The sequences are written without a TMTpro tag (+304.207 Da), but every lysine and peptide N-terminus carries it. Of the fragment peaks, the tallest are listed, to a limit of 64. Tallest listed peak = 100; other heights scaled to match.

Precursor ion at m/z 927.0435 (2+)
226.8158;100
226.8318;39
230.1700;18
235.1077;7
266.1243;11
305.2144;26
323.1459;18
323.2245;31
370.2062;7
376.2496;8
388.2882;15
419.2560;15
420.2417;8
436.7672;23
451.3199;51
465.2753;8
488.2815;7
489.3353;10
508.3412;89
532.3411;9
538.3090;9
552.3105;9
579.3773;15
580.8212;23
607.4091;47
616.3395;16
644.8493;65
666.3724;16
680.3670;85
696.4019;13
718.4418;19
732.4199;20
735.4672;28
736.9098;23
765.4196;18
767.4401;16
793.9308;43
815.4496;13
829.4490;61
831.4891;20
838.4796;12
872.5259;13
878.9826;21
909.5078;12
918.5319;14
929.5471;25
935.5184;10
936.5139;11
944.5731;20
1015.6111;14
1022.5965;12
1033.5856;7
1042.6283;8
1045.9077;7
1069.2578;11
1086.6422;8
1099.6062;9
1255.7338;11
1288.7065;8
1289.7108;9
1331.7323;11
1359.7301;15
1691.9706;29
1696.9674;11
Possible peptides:
1. NIEAVLAAANMK (confident, 99%)
Mods: only the fixed ones | Elemental formula: C69[13C]14H143N17[15N]4O23S | Calculated mass: 1852.0737 Da | Error: -0.7 ppm | Matched intensity: 19% | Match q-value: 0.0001 | Order not fixed by the main ion series: E3-A4, N10-M11
Assigned peaks: 451.32 y1, 305.21 tag ion, 831.49 b5, 732.42 b4, 944.57 b6, 767.44 y4, 419.26 b1, 918.53 p-NH3++, 1015.61 b7, 696.40 y3, 1022.60 y7, 909.51 y6, 838.48 y5, 532.34 b2, 1086.64 b8

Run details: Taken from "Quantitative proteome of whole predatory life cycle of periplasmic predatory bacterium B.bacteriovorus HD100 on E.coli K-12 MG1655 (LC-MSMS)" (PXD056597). Species sampled: Bdellovibrio bacteriovorus HD100. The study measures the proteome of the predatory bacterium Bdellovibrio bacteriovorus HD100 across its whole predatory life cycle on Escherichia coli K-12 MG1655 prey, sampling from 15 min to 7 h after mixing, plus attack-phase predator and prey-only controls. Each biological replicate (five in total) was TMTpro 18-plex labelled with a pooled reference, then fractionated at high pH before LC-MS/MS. Recorded for this sample: strain: HD100 and K-12 MG1655; material: cell pellet; genotype: wild type; medium: Ca/HEPES buffer. The protein sample was treated with trypsin for digestion. Measurements were performed with Orbitrap Fusion Lumos as the instrument.